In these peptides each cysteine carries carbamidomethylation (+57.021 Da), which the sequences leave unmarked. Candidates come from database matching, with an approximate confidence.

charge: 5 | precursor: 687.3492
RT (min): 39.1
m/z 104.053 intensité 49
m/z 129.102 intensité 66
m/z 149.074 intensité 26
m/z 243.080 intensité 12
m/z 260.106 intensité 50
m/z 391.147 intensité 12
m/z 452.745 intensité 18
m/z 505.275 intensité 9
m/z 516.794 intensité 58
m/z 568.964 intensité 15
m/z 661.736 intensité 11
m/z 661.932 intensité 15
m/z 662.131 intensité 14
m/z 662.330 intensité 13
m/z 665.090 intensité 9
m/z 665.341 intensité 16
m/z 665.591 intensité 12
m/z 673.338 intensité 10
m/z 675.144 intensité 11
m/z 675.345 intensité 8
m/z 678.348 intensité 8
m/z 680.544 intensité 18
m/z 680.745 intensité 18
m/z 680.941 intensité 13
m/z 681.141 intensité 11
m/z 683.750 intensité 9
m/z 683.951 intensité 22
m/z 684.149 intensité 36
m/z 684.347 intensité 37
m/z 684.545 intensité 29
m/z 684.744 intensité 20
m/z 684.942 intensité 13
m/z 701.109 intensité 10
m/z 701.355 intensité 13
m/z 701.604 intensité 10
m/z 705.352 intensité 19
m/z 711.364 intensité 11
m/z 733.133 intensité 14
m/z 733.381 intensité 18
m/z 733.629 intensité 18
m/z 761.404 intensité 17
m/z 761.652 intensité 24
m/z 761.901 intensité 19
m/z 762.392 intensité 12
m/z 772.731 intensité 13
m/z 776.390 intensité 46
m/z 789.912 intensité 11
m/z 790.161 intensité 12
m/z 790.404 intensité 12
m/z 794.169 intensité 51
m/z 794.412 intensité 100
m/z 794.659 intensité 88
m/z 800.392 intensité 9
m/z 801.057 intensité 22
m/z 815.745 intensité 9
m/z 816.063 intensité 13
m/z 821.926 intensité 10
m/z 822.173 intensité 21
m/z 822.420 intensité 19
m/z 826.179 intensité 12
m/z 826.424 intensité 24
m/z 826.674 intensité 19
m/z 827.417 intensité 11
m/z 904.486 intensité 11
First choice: MQMLKLDKENALDRAEQAEADKKAAEDRSK
ID confidence: 0.90
Mods: none
Precursor error: -1.2 ppm
Explained intensity: 41%
Protein match: Tropomyosin alpha-1 chain (TPM1, P09493)
Location: 8-37
Species: Homo sapiens
Measured neutral mass: 3431.710 Da
Assignments:
m/z 104.053 intensité 49 immonium M
m/z 129.102 intensité 66 y1-H2O
m/z 149.074 intensité 26 none
m/z 243.080 intensité 12 b2-NH3
m/z 260.106 intensité 50 b2
m/z 391.147 intensité 12 b3
m/z 452.745 intensité 18 y8^2
m/z 505.275 intensité 9 y4
m/z 516.794 intensité 58 y9^2
m/z 568.964 intensité 15 none
m/z 661.736 intensité 11 none
m/z 661.932 intensité 15 none
m/z 662.131 intensité 14 none
m/z 662.330 intensité 13 none
m/z 665.090 intensité 9 none
m/z 665.341 intensité 16 y12-H2O^2
m/z 665.591 intensité 12 none
m/z 673.338 intensité 10 y18^3
m/z 675.144 intensité 11 none
m/z 675.345 intensité 8 none
m/z 678.348 intensité 8 none
m/z 680.544 intensité 18 none
m/z 680.745 intensité 18 none
m/z 680.941 intensité 13 none
m/z 681.141 intensité 11 none
m/z 683.750 intensité 9 prec-H2O^5
m/z 683.951 intensité 22 prec-NH3^5
m/z 684.149 intensité 36 prec-NH3^5 M+1
m/z 684.347 intensité 37 prec-NH3^5 M+2
m/z 684.545 intensité 29 prec-NH3^5 M+3
m/z 684.744 intensité 20 none
m/z 684.942 intensité 13 none
m/z 701.109 intensité 10 none
m/z 701.355 intensité 13 y13-NH3^2
m/z 701.604 intensité 10 none
m/z 705.352 intensité 19 y6
m/z 711.364 intensité 11 none
m/z 733.133 intensité 14 none
m/z 733.381 intensité 18 none
m/z 733.629 intensité 18 none
m/z 761.404 intensité 17 none
m/z 761.652 intensité 24 none
m/z 761.901 intensité 19 none
m/z 762.392 intensité 12 none
m/z 772.731 intensité 13 y21^3
m/z 776.390 intensité 46 y7
m/z 789.912 intensité 11 none
m/z 790.161 intensité 12 none
m/z 790.404 intensité 12 none
m/z 794.169 intensité 51 none
m/z 794.412 intensité 100 none
m/z 794.659 intensité 88 none
m/z 800.392 intensité 9 none
m/z 801.057 intensité 22 b21^3
m/z 815.745 intensité 9 y22^3
m/z 816.063 intensité 13 none
m/z 821.926 intensité 10 none
m/z 822.173 intensité 21 none
m/z 822.420 intensité 19 none
m/z 826.179 intensité 12 none
m/z 826.424 intensité 24 none
m/z 826.674 intensité 19 none
m/z 827.417 intensité 11 none
m/z 904.486 intensité 11 y8

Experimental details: Species of origin: Homo sapiens. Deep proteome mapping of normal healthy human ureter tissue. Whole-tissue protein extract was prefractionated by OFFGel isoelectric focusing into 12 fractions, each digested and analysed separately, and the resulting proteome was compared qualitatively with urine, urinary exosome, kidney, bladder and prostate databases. Sample details: run type: fraction series; material: ureter tissue; clinical group: healthy; extract: whole tissue protein extract, OFFGel isoelectric focusing prefractionation, tryptic digest; method: Q Exactive, 120 min reversed-phase gradient, DDA; fraction: OFFGel fraction 2. For digestion, trypsin was used. For these spectra the fragmentation method was HCD.